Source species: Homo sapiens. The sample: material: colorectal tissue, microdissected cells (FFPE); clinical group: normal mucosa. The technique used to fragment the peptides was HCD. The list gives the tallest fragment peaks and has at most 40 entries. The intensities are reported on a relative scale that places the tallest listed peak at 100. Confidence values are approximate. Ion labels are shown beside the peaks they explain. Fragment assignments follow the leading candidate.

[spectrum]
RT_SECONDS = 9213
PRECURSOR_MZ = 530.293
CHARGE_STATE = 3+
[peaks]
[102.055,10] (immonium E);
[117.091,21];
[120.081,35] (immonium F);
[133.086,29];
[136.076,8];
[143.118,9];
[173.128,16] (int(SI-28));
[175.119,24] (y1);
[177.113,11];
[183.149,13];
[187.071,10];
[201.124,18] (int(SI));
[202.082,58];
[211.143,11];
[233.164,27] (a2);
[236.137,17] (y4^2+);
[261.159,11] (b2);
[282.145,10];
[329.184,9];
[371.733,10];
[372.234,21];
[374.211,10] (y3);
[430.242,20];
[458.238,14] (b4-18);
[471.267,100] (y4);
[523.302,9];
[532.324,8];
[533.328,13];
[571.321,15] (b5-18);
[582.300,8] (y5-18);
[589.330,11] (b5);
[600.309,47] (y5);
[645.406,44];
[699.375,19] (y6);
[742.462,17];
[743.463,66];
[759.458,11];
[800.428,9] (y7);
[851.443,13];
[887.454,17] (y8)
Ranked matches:
#1 FIQSIISTVEPAQR (very strong, 99%)
Mods: none | Calculated mass: 1587.8621 Da | Protein's organism: Homo sapiens | Neutral mass: 1587.857 Da